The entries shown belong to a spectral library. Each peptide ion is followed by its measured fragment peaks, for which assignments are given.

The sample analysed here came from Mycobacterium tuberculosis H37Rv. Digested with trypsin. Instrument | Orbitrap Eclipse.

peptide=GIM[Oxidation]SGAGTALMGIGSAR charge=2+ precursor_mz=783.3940
* 110.071 98
* 129.066 115
* 129.102 164
* 130.086 138
* 143.118 80 = a2
* 147.113 173
* 175.120 87 = y1
* 183.076 120
* 199.181 999
* 200.103 137
* 227.176 533
* 239.114 81
* 240.098 185
* 243.135 162
* 246.182 170
* 257.125 219
* 311.136 184
* 314.172 87
* 318.147 85 = b3
* 328.162 117
* 329.146 104
* 330.192 212
* 351.132 85
* 353.184 144
* 356.219 265
* 368.157 186
* 390.211 115 = y4
* 427.254 104
* 439.194 76
* 462.257 100
* 462.761 103
* 530.329 193
* 552.279 80
* 560.317 180 = y6
* 601.368 143
* 620.333 103
* 635.331 79
* 676.851 126
* 680.337 79
* 691.352 123 = y7
* 712.375 255
* 729.428 79
* 768.912 191
* 777.402 82
* 786.448 579
* 804.440 150 = y8
* 824.424 115
* 875.475 145 = y9
* 888.458 207
* 897.468 88
* 923.507 521
* 943.984 78
* 952.991 100
* 976.523 132 = y10
* 1022.574 153
* 1033.547 420 = y11
* 1104.580 189 = y12
* 1161.604 185 = y13
* 1178.564 85
* 1238.645 195
* 1248.635 297 = y14
* 1352.691 183
* 1423.737 166
* 1536.802 77
Reliability: 99%